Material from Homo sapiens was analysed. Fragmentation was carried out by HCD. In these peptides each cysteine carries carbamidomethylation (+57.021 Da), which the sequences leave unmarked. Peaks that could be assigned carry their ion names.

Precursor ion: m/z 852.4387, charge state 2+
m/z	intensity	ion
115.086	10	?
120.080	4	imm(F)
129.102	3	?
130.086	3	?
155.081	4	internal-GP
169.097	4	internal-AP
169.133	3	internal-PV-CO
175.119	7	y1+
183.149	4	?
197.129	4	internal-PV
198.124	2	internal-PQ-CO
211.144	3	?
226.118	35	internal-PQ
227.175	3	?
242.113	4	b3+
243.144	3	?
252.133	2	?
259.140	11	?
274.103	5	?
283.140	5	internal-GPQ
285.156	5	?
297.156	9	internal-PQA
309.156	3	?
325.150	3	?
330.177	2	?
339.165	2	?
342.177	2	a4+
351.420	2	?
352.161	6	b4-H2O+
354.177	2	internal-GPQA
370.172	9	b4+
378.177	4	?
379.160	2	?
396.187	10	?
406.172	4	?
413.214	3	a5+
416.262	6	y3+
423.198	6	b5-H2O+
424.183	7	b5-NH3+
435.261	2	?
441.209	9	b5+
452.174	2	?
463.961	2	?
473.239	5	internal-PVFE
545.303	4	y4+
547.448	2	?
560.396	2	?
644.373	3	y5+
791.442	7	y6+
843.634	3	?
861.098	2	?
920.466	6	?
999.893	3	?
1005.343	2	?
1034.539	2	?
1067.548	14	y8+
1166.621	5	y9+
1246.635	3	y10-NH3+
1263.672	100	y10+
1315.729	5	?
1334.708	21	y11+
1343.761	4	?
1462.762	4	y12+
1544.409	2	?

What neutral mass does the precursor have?
Taking the proton mass 1.00728 off the m/z and then multiplying by 2 gives 1702.863 Da.

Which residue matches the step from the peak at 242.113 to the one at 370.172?
The observed gap, 128.059, agrees with the residue mass of glutamine (Q), 128.059.

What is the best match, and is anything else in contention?
SGPQAPVFEFVEQLR (confidence 99%)

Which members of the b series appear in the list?
b3, b4 and b5.